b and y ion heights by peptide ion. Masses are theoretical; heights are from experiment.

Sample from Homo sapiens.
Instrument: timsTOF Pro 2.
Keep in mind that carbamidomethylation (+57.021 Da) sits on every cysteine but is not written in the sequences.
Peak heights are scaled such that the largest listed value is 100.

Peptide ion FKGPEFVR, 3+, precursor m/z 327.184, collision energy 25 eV
<pre>
	[274.1874,69] y2
	[421.2558,64] y3
	[430.2449,57] b4
	[550.2984,100] y4
	[647.3511,25] y5
	[704.3726,33] y6
</pre>

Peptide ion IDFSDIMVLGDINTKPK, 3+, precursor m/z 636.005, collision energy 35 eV
<pre>
	[229.1183,19] b2
	[244.1656,26] y2
	[372.2605,47] y3
	[376.1867,29] b3
	[436.7455,26] y8^2
	[463.2187,29] b4
	[473.3082,20] y4
	[493.2875,21] y9^2
	[542.8217,32] y10^2
	[578.2457,19] b5
	[587.3511,26] y5
	[608.3419,20] y11^2
	[664.8840,31] y12^2
	[691.3297,27] b6
	[700.4352,32] y6
	[722.3974,32] y13^2
	[765.9135,32] y14^2
	[815.4622,28] y7
	[822.3702,38] b7
	[839.4476,26] y15^2
	[872.4836,11] y8
	[896.9611,50] y16^2
	[921.4387,12] b8
	[985.5677,100] y9
	[1084.6361,68] y10
	[1206.5710,14] b11
	[1215.6765,36] y11
	[1328.7606,13] y12
</pre>

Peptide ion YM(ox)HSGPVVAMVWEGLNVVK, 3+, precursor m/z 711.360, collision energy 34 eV
<pre>
	[311.1060,44] b2
	[345.1392,29] b6^2
	[394.6734,35] b7^2
	[444.2076,42] b8^2
	[448.1649,35] b3
	[459.2926,34] y4
	[472.7636,34] y8^2
	[479.7262,53] b9^2
	[522.2979,43] y9^2
	[535.1970,39] b4
	[545.2465,55] b10^2
	[572.3766,25] y5
	[592.2184,28] b5
	[594.7806,34] b11^2
	[623.3367,16] y11^2
	[629.3981,64] y6
	[687.8203,23] b12^2
	[752.3416,27] b13^2
	[758.4407,87] y7
	[780.8524,23] b14^2
	[788.3396,35] b7
	[887.4080,60] b8
	[894.4158,7] b16^2
	[943.9500,22] b17^2
	[944.5200,100] y8
	[958.4451,69] b9
	[1043.5884,36] y9
	[1089.4856,38] b10
	[1174.6289,17] y10
	[1188.5540,21] b11
	[1245.6660,20] y11
	[1374.6333,16] b12
</pre>

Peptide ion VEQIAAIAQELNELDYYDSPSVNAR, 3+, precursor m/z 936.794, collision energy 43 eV
<pre>
	[229.1183,34] b2
	[246.1561,30] y2
	[322.1797,33] y6^2
	[357.1768,30] b3
	[360.1990,48] y3
	[365.6957,96] y7^2
	[459.2674,30] y4
	[470.2609,56] b4
	[504.7409,38] y9^2
	[541.2980,28] b5
	[546.2994,39] y5
	[586.2725,33] y10^2
	[612.3351,100] b6
	[643.3522,66] y6
	[725.4192,77] b7
	[730.3842,43] y7
	[796.4564,40] b8
	[821.8708,29] y14^2
	[845.4112,72] y8
	[878.4128,35] y15^2
	[924.5149,25] b9
	[942.9341,12] y16^2
	[1008.4745,58] y9
	[1042.4819,34] y18^2
	[1053.5575,16] b10
	[1099.0240,32] y19^2
	[1166.6416,27] b11
	[1171.5378,34] y10
	[1226.6031,23] y22^2
	[1280.6844,37] b12
	[1286.5648,56] y11
	[1290.6324,13] y23^2
	[1399.6488,35] y12
	[1409.7271,11] b13
	[1528.6914,13] y13
	[1637.8381,22] b15
	[1642.7344,15] y14
</pre>

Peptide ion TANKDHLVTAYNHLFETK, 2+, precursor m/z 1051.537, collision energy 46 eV
<pre>
	[248.1605,7] y2
	[377.2031,25] y3
	[524.2715,28] y4
	[530.2569,20] b5
	[667.3158,24] b6
	[774.4145,23] y6
	[780.3999,30] b7
	[879.4683,17] b8
	[1051.5208,100] y8
	[1051.5531,45] b10
	[1223.6055,26] y10
	[1328.6593,4] b12
</pre>

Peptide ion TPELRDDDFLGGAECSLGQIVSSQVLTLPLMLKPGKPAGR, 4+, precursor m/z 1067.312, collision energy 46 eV
<pre>
	[400.2303,58] y4
	[405.7509,100] y8^2
	[545.2460,73] b9^2
	[585.3467,76] y6
	[632.8815,62] y12^2
	[658.8095,55] b12^2
	[682.3995,41] y7
	[694.3281,54] b13^2
	[739.9474,80] y14^2
	[758.8494,85] b14^2
	[796.4894,48] y15^2
	[838.8647,44] b15^2
	[846.0237,52] y16^2
	[882.3807,80] b16^2
	[942.4163,53] b8
	[953.5690,67] y18^2
	[967.4335,46] b18^2
	[997.0850,80] y19^2
	[1031.4628,39] b19^2
	[1046.6191,66] y20^2
	[1088.0048,67] b20^2
	[1089.4847,64] b9
	[1103.1613,59] y21^2
	[1137.5389,64] b21^2
	[1167.1906,61] y22^2
	[1195.7013,39] y23^2
	[1202.5688,25] b10
	[1252.2433,51] y24^2
	[1259.5902,62] b11
	[1295.7593,48] y25^2
	[1516.6914,52] b14
</pre>